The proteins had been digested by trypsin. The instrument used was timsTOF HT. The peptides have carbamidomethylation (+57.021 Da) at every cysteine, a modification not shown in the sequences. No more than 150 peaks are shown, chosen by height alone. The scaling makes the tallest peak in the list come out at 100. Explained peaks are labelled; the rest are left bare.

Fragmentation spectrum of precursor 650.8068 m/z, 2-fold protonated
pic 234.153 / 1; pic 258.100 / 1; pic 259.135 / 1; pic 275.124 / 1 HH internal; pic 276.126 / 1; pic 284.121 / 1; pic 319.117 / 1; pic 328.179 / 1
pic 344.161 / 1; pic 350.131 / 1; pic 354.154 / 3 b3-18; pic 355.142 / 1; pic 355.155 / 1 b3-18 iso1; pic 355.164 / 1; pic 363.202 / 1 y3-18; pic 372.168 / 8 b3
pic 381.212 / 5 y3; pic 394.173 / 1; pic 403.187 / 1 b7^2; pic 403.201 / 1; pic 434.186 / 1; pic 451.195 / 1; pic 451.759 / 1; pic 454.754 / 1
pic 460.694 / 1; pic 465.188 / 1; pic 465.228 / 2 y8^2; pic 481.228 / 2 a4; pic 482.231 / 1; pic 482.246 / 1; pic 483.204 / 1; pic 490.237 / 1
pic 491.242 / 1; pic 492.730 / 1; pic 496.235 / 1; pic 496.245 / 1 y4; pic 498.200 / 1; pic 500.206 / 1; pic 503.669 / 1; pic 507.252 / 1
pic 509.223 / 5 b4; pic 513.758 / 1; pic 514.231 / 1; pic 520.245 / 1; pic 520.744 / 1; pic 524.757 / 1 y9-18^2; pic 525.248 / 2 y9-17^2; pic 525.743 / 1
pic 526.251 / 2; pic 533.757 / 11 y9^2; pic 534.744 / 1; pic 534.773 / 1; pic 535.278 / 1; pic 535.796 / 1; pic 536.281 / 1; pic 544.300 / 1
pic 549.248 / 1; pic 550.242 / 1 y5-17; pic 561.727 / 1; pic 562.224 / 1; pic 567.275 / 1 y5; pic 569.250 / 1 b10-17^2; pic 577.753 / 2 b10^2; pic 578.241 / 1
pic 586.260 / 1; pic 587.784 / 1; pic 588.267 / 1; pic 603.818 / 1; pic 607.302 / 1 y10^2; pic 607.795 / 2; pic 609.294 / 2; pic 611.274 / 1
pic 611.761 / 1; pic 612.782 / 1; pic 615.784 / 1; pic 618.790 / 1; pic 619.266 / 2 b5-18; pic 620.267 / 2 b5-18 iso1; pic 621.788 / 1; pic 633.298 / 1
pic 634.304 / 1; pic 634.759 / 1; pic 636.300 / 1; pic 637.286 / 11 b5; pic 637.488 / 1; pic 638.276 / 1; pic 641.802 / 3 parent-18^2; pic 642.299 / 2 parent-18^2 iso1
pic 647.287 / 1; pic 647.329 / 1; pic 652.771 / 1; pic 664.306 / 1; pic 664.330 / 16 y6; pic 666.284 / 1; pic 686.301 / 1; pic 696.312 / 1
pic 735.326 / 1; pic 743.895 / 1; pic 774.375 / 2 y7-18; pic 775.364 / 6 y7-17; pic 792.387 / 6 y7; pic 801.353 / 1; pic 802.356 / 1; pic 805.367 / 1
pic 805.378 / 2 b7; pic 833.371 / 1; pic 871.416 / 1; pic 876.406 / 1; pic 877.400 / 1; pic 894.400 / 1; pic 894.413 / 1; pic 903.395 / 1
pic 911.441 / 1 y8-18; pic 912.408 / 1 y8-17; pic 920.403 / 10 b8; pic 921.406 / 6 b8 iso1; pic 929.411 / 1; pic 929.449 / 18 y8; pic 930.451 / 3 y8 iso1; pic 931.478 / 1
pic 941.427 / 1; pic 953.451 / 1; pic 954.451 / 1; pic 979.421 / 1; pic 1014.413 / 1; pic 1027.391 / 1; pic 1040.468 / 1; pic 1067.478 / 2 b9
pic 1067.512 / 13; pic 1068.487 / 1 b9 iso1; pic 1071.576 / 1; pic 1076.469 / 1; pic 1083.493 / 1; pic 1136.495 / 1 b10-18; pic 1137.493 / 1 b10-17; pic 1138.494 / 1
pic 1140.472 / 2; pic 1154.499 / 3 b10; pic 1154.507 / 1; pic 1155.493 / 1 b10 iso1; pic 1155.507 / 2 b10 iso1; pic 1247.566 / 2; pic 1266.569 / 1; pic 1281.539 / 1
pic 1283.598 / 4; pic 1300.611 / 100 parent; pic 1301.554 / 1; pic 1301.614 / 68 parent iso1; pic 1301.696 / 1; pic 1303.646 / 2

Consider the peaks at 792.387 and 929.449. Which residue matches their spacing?
The spacing comes out at 137.062. That corresponds to histidine (H), residue mass 137.059.

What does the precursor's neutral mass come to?
1299.599 Da, the result of (m/z minus 1.00728) times 2.

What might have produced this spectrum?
{"SFHHQPADFSK": "99%"}

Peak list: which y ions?
y3, y4, y5, y6, y7, y8, y9 and y10.

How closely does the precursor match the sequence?
Theoretical m/z 650.8071; mass error -0.5 ppm.